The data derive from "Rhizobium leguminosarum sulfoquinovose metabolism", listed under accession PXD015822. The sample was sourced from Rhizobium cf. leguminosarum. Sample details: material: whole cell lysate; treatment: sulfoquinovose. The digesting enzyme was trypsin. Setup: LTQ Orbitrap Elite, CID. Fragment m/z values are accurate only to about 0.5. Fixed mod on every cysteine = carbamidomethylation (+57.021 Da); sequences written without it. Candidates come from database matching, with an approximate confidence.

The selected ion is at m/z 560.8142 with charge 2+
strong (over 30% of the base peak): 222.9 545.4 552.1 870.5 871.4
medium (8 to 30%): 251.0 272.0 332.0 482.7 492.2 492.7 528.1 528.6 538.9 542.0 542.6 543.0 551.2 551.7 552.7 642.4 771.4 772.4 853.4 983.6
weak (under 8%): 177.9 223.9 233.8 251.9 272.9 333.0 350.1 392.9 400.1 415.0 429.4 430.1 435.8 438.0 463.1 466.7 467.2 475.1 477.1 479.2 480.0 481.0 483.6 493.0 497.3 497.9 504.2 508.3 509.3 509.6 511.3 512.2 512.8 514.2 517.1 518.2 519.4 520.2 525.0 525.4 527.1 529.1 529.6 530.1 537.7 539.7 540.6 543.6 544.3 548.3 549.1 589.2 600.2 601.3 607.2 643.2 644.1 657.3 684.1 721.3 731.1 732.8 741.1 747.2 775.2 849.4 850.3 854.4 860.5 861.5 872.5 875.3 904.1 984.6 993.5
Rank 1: HIVEQNKPR 0.99
Modified residues: none; Calculated mass: 1119.6149 Da; Error: -0.9 ppm; Matched intensity: 41%; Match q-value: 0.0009; Observed mass: 1119.614 Da; Cleavage: one end was not made by the enzyme; Order taken from the database: P8-R9
Matched peaks: 514.2 -> y(4); 642.4 -> y(5); 771.4 -> y(6); 870.5 -> y(7); 983.6 -> y(8); 492.2 -> y(8)++; 251.0 -> b(2); 479.2 -> b(4); 721.3 -> b(6); 849.4 -> b(7); 497.3 -> y(4)-NH3; 853.4 -> y(7)-NH3; 332.0 -> b(3)-H2O; 552.1 -> precursor-H2O++; 643.2 -> y(5) isotope; 772.4 -> y(6) isotope; 850.3 -> b(7) isotope; 854.4 -> y(7)-NH3 isotope; 871.4 -> y(7) isotope; 984.6 -> y(8) isotope